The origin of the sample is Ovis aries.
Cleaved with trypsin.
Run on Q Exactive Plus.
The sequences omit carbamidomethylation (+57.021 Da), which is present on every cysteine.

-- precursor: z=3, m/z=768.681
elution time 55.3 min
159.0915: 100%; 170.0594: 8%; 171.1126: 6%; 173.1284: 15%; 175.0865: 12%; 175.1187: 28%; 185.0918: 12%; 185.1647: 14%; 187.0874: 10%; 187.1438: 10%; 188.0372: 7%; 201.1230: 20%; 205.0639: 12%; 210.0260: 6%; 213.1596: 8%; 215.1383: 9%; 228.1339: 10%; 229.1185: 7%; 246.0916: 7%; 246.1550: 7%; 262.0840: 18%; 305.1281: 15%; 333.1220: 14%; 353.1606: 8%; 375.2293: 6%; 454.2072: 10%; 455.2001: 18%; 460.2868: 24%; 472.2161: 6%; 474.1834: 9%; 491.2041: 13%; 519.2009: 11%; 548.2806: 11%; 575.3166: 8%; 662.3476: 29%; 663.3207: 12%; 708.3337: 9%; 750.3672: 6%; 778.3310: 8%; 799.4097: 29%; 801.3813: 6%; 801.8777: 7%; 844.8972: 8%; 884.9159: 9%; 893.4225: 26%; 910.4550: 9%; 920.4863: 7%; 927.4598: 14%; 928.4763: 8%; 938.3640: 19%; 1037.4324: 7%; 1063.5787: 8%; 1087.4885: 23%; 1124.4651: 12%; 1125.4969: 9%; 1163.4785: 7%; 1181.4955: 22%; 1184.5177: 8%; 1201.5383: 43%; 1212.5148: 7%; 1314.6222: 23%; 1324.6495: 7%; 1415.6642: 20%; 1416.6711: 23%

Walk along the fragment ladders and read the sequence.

The precursor has m/z 768.681 and charge 3+, which gives a neutral mass of 2303.021 Da.

y ions read from the C-terminal end; the starting point is water plus a proton (19.018):
y1 175.1187: +156.1009 = R
y2 246.1550: +71.0363 = A
y4 460.2868: +214.1318 = a mass that would fit L/I + T
y5 575.3166: +115.0298 = D
y6 662.3476: +87.0310 = S
y7 799.4097: +137.0621 = H
y8 927.4598: +128.0501 = Q
y9 1087.4885: +160.0287 = C(+57.02)
y10 1201.5383: +114.0498 = N
y11 1314.6222: +113.0839 = L/I
y12 1415.6642: +101.0420 = T
MH+ exceeds the last y ion by 888.36, corresponding to an unread stretch

b ions read from the N-terminal end; the starting point is a proton (1.007):
b2 205.0639: +204.0566 = a mass that would fit G + M(+15.99)
b3 262.0840: +57.0201 = G
b4 333.1220: +71.0380 = A
b5 519.2009: +186.0789 = W

From b 519.2009, y 1415.6642 and the neutral mass: 370.17 = an unread stretch

Sequence with mass gaps: [204.0566]GAW[370.17]TLNCQHSD[214.1318]AR. Mass does not tell L from I, so L stands for either.

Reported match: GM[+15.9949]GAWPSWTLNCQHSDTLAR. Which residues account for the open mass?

GM[+15.9949] accounts for the 204.0566 gap (calc. 204.057).
PSW accounts for the 370.17 gap (calc. 370.164).
TL accounts for the 214.1318 gap (calc. 214.132).
Total: 2303.021 Da calculated, 2303.021 Da from the precursor.

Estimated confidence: secure
Labelled peaks:
Imm-W	159.0915
y10	1201.5383
y7	799.4097
y6	662.3476
y1	175.1187
y15^2	893.4225
y4	460.2868
y11	1314.6222
y9	1087.4885
y12 13C	1416.6711
y12	1415.6642
b3	262.0840
b5-64	455.2001
a4	305.1281
b4	333.1220
y8	927.4598
a5	491.2041
b2	205.0639
int. PS	185.0918
b5	519.2009
int. LN	228.1339
int. TL-28	187.1438
y15-17^2	884.9159
y12^2	708.3337
int. TL	215.1383
y10-17	1184.5177
y14^2	844.8972
y5	575.3166
y13^2 13C	801.8777
y2	246.1550
y13^2	801.3813
int. PSWT	472.2161
Looks chimeric with: GIWGSVCDDGWGTK, charge 2, m/z 769.34; its peaks: b2 171.1126, y5 548.2806, y7 778.3310, y8 938.3640, y9 1037.4324, y10 1124.4651